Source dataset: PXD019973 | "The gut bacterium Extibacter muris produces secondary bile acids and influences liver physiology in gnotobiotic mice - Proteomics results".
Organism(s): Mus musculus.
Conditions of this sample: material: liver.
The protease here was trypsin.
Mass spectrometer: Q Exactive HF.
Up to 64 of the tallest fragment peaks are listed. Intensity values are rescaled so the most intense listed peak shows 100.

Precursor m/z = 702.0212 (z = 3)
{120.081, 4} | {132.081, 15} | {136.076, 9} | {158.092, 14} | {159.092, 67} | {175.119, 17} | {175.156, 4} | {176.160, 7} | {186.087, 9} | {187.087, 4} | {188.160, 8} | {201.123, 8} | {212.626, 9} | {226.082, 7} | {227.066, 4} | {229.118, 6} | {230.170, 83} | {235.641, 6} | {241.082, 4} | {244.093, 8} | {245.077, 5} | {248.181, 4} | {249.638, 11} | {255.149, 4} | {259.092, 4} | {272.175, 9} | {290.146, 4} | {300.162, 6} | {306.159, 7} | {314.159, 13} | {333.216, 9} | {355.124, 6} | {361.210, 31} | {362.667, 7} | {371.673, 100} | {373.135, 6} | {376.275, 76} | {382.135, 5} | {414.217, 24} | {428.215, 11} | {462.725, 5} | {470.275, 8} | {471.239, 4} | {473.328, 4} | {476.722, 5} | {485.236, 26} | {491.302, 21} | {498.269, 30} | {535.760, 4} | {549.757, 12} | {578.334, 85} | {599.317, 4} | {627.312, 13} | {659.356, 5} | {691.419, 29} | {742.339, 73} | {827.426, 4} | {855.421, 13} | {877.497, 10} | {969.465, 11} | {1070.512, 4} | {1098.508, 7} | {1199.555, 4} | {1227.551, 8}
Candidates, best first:
- (+229.16)-MHEDINEEWISDK(+229.16) | almost certain, 99%
Formula: C86[13C]8H144N20[15N]2O30S | Bond coverage: 12 of 12 | Taxon: Mus musculus | Measured neutral mass: 2103.042 Da | Residues whose order the peaks leave open: none
Peaks accounted for:
| m/z | ion |
|---|---|
| 159.092 | imm(W) |
| 201.123 | internal IS |
| 226.082 | internal NE-H2O |
| 227.066 | internal ED-H2O |
| 229.118 | internal DI |
| 230.170 | tag ion |
| 241.082 | internal EE-H2O |
| 244.093 | internal NE |
| 245.077 | internal ED |
| 249.638 | b2^2 |
| 259.092 | internal EE |
| 314.159 | b3^2 |
| 333.216 | a1 |
| 355.124 | internal NEE-H2O |
| 361.210 | b1 |
| 362.667 | b4-H2O^2 |
| 371.673 | b4^2 |
| 373.135 | internal NEE |
| 376.275 | y1 |
| 382.135 | internal HED |
| 428.215 | b5^2 |
| 470.275 | a2 |
| 476.722 | b6-NH3^2 |
| 485.236 | b6^2 |
| 491.302 | y2 |
| 498.269 | b2 |
| 549.757 | b7^2 |
| 578.334 | y3 |
| 599.317 | a3 |
| 627.312 | b3 |
| 691.419 | y4 |
| 742.339 | b4 |
| 827.426 | a5 |
| 855.421 | b5 |
| 877.497 | y5 |
| 969.465 | b6 |
| 1070.512 | a7 |
| 1098.508 | b7 |
| 1199.555 | a8 |
| 1227.551 | b8 |